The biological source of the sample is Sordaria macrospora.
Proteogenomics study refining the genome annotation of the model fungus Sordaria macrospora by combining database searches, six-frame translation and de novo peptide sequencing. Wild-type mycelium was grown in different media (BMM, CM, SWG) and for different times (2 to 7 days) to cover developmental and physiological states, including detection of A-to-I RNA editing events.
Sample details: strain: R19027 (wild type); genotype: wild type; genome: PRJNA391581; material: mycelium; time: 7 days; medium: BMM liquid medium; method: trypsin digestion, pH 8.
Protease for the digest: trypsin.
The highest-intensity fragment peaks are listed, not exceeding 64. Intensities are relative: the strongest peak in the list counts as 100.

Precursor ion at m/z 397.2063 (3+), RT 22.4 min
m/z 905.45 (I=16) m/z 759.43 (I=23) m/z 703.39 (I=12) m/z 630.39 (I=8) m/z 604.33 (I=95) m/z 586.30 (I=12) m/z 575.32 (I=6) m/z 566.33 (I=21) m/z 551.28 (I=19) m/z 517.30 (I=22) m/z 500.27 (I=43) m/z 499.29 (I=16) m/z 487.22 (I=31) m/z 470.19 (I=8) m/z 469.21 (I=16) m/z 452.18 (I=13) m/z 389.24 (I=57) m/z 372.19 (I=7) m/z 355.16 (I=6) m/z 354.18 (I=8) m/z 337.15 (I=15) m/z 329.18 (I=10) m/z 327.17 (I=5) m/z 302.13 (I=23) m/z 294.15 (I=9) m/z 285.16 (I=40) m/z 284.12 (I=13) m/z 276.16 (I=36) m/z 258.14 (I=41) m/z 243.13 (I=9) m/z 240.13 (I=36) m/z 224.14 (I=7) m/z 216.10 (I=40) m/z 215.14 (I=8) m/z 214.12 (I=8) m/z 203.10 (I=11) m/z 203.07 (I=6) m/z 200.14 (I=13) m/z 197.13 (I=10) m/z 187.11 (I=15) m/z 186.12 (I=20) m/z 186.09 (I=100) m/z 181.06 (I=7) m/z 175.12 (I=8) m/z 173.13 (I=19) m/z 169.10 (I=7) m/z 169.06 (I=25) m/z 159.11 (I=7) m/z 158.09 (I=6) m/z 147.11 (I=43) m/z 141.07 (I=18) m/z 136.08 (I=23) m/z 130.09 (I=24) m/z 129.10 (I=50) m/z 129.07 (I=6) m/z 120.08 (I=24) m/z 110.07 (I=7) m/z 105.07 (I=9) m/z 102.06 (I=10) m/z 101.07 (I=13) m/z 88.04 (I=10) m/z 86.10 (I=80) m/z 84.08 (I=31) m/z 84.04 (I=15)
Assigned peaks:
- imm E-H2O, 84.04
- imm K-NH3, 84.08
- imm L/I, 86.10
- imm D, 88.04
- imm Q, 101.07
- imm E, 102.06
- y1-H2O, 129.10
- y1-NH3, 130.09
- y1, 147.11
- a2, 158.09
- internal VS-CO, 159.11
- b2-NH3, 169.06
- internal VS-H2O, 169.10
- b2, 186.09
- internal NV-CO, 186.12
- internal VS, 187.11
- internal SD, 203.07
- internal NV, 214.12
- internal IE-CO, 215.14
- internal SQ, 216.10
- internal IE, 243.13
- y2-H2O, 258.14
- y2, 276.16
- internal VSD-H2O, 284.12
- b3, 285.16
- y5-NH3^2, 294.15
- internal VSD, 302.13
- internal SQI, 329.18
- b4-H2O, 354.18
- b4-NH3, 355.16
- b4, 372.19
- y3, 389.24
- b5-H2O, 469.21
- b5-NH3, 470.19
- b5, 487.22
- y4-H2O, 499.29
- y4-NH3, 500.27
- y4, 517.30
- y5, 604.33
Candidates, best first:
1) ANVSDVSQIEK: 0.99
Modified residues: none | Formula: C49H84N14O20 | Calculated monoisotopic mass: 1188.5986 Da | Mass error: -1.3 ppm | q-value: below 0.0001